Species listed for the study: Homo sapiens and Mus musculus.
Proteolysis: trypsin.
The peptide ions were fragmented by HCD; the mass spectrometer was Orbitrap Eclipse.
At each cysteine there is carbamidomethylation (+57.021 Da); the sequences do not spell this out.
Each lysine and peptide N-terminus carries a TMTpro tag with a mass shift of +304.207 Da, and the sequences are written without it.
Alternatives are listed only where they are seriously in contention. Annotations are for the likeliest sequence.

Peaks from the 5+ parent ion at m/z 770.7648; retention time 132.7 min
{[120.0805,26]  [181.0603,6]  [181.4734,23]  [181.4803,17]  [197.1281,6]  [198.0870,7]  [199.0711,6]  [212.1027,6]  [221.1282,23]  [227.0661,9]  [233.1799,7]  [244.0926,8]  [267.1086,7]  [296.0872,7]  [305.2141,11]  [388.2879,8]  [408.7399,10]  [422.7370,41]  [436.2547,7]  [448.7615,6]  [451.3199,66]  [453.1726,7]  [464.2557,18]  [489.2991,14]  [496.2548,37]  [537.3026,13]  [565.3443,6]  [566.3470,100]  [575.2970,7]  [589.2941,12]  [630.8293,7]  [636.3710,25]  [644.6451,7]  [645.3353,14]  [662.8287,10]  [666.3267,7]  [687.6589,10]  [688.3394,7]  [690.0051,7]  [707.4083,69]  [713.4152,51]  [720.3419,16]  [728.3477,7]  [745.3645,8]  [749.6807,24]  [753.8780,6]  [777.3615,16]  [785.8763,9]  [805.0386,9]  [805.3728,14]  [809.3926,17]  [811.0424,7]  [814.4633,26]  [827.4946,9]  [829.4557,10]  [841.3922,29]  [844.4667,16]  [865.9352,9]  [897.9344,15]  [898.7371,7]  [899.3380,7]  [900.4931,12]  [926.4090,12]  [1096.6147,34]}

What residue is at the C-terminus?
Lysine, written K.

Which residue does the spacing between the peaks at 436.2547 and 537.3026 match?
gap=101.0479; residue=threonine (T); residue mass=101.0477

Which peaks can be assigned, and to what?
120.0805 [F immonium]; 244.0926 [internal-DQ]; 267.1086 [internal-HE]; 305.2141 [whole tag]; 422.7370 [b5++]; 436.2547 [b1]; 451.3199 [y1]; 453.1726 [internal-HEAD]; 496.2548 [b6++]; 537.3026 [b2]; 566.3470 [y2]; 589.2941 [b7++]; 636.3710 [b3]; 644.6451 [b13+++]; 662.8287 [b8++]; 687.6589 [b14+++]; 707.4083 [b4]; 713.4152 [y3]; 720.3419 [b9++]; 749.6807 [b16+++]; 777.3615 [b10++]; 814.4633 [y4]; 841.3922 [b11++]; 844.4667 [b5]; 897.9344 [b12++]

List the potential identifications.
{"MTVAHM(ox)WFDNQIHEADTTEDQSGATFDK": "very high"}

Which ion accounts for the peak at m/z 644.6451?
m/z 644.6451 represents b13+++, namely the first 13 residues (MTVAHMWFDNQIH), charge 3+.

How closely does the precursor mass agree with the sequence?
Since the calculated m/z is 770.7654, the error works out to -0.8 ppm.

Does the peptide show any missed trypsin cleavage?
No missed sites.

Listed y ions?
y1, y2, y3 and y4.